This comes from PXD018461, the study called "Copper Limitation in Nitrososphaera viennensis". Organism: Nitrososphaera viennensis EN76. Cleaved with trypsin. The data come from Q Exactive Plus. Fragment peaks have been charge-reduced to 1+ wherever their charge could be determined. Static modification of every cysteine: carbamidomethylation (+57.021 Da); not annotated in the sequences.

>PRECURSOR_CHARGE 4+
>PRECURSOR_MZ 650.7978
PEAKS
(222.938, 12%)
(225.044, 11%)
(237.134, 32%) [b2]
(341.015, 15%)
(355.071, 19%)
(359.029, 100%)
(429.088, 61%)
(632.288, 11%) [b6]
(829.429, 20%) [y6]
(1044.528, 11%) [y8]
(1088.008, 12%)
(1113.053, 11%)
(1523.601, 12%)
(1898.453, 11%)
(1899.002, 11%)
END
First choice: VHNSGHYTNEACSVSQFEQHLR
Match probability: 60%
Also possible: none close